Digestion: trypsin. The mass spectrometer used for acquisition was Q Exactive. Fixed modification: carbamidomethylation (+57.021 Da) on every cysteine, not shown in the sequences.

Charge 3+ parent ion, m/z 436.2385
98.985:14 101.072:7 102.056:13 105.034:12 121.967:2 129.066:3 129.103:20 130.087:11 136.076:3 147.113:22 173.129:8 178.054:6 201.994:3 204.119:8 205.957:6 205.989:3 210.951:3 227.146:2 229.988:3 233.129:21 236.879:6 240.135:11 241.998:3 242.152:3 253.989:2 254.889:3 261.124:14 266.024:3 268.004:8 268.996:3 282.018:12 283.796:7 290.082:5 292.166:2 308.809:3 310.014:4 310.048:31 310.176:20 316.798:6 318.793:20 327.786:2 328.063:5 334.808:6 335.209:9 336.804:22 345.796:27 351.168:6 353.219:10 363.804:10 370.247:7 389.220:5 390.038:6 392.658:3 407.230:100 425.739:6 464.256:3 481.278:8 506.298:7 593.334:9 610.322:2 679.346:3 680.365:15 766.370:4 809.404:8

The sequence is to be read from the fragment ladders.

The precursor, m/z 436.2385 with charge state 3+, has neutral mass 1305.694 Da.

Take water plus a proton (19.018) as the start and read the y series from the C-terminus:
y1 147.113: +128.095 = K
y2 310.176: +163.063 = Y
y3 407.230: +97.054 = P
y4 506.298: +99.068 = V
y5 593.334: +87.036 = S
y6 680.365: +87.031 = S
y7 809.404: +129.039 = E
End of the y ladder to MH+: 497.30 = an open gap

So far the sequence reads [497.30]ESSVPYK, with masses in place of the unread parts.

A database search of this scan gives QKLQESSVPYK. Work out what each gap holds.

Gap 497.30 -> QKLQ (497.296)
The whole peptide comes to 1305.693 Da, against 1305.694 measured.

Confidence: 0.99
Assignments: a1 101.07, imm E 102.06, y1-H2O 129.10, y1-NH3 130.09, imm Y 136.08, y1 147.11, y3++ 204.12, b2-NH3 240.14, y2-H2O 292.17, y2 310.18, b3-NH3 353.22, b3 370.25, y3-H2O 389.22, y3 407.23, b4-NH3 481.28, y4 506.30, y5 593.33, b5-NH3 610.32, y6 680.37, y7 809.40